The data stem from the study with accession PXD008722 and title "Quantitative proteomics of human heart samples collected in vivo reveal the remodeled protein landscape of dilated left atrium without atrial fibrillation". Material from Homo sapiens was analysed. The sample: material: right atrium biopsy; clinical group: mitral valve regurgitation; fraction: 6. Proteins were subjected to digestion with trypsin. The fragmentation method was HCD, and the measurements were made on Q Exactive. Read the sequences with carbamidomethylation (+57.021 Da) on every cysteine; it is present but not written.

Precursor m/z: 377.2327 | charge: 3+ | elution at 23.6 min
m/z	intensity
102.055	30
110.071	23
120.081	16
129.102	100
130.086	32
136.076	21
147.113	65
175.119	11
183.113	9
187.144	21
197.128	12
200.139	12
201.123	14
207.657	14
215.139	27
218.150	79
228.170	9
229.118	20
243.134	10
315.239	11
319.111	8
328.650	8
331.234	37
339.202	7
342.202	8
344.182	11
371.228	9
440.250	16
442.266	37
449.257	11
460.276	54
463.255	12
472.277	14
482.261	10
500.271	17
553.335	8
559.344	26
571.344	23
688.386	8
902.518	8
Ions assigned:
  102.055 Imm-E
  129.102 y1-H2O
  130.086 y1-NH3
  147.113 y1
  187.144 internal-TL-CO
  197.128 internal-TL-H2O
  200.139 y2-H2O
  201.123 y2-NH3
  215.139 internal-TL
  218.150 y2
  228.170 b2
  229.118 internal-EV
  243.134 internal-LE
  331.234 y3
  342.202 internal-LEV
  344.182 internal-TLE
  371.228 precursor-H2O+++
  442.266 y4-H2O
  460.276 y4
  472.277 internal-KTLE
  553.335 b5-H2O
  559.344 y5
  571.344 b5
  688.386 y6
  902.518 y8
Likeliest peptide: VKTLEVEIAK, 0.99
Calculated mass: 1128.6754 Da
Backbone bonds with an ion: 7 of 9
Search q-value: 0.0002
From protein: Plasmalemma vesicle-associated protein (PLVAP, Q9BX97)
Location: 165-174
Measured neutral mass: 1128.676 Da